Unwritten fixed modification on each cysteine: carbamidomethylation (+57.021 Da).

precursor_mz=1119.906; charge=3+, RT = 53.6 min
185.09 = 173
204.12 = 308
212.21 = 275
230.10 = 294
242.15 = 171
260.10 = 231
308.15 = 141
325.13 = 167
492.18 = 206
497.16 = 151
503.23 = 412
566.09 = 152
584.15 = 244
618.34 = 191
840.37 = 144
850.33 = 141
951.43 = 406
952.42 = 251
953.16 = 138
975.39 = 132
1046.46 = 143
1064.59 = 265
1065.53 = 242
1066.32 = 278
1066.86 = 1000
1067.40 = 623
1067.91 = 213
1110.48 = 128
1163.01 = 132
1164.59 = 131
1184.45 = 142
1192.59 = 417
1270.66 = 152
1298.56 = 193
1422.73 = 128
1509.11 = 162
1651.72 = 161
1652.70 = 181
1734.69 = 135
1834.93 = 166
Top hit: QTIGNSCGTIGLIHAVANNQDKLGFEDGSVLK selected as M+1 - 0.85
Modified residues: only the fixed ones | Formula: C143H234N42O49S | Explained intensity: 45% | From protein: Ubiquitin carboxyl-terminal hydrolase isozyme L1 (UCHL1, P09936) | Observed mass: 3356.696 Da (M+1 peak)
Explained peaks: y2+ = 260.10, y5+ = 503.23, y6+ = 618.34, y9+ = 951.43, y10+ = 1064.59, y11+ = 1192.59, y16+ = 1734.69, y18++ = 953.16, y22++ = 1163.01, y24++ = 1270.66, b2+ = 230.10, y2-H2O+ = 242.15, y10-H2O+ = 1046.46, b3-H2O+ = 325.13, b5-NH3+ = 497.16, b6-NH3+ = 584.15, b12-H2O+ = 1184.45, b13-NH3+ or y25++ = 1298.56, y9+ M+1 = 952.42

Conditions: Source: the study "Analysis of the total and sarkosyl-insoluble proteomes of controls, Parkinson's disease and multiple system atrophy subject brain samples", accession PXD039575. Sample source (organism): Homo sapiens. Digestion: trypsin. MS/MS on Orbitrap Fusion Lumos, fragmentation by HCD. Fragments were measured at unit resolution, so match them within 0.5 m/z.